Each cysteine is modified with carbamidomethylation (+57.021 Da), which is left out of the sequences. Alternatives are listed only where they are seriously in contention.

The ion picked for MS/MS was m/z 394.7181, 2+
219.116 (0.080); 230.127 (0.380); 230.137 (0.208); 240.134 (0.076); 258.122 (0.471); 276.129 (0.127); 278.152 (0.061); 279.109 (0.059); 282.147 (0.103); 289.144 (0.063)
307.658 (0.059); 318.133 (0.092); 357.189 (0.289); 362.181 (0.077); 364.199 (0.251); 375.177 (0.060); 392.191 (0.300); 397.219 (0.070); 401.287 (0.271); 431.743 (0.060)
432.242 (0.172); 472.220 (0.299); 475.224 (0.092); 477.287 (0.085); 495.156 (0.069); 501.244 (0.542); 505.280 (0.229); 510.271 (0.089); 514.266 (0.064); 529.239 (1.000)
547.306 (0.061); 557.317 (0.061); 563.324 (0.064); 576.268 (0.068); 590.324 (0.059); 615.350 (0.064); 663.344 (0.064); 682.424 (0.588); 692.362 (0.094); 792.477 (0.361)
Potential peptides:
  LGWDGLK (prob. 75%)
Peak labels:
219.116 (0.080) ?; 230.127 (0.380) ?; 230.137 (0.208) ?; 240.134 (0.076) ?; 258.122 (0.471) ?; 276.129 (0.127) ?; 278.152 (0.061) ?; 279.109 (0.059) ?; 282.147 (0.103) ?; 289.144 (0.063) ?
307.658 (0.059) ?; 318.133 (0.092) ?; 357.189 (0.289) b3; 362.181 (0.077) ?; 364.199 (0.251) ?; 375.177 (0.060) ?; 392.191 (0.300) ?; 397.219 (0.070) ?; 401.287 (0.271) ?; 431.743 (0.060) ?
432.242 (0.172) y4; 472.220 (0.299) b4; 475.224 (0.092) ?; 477.287 (0.085) ?; 495.156 (0.069) ?; 501.244 (0.542) a5; 505.280 (0.229) ?; 510.271 (0.089) ?; 514.266 (0.064) ?; 529.239 (1.000) b5
547.306 (0.061) ?; 557.317 (0.061) ?; 563.324 (0.064) ?; 576.268 (0.068) ?; 590.324 (0.059) ?; 615.350 (0.064) ?; 663.344 (0.064) ?; 682.424 (0.588) ?; 692.362 (0.094) ?; 792.477 (0.361) ?

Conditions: Sample origin: Schizosaccharomyces pombe 927. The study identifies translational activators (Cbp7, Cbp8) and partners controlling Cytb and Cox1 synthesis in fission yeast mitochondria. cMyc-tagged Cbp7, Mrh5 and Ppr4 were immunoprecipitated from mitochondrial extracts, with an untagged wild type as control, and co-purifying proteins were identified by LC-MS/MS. Enzymatic digestion was performed using trypsin. Instrument of acquisition: timsTOF Pro.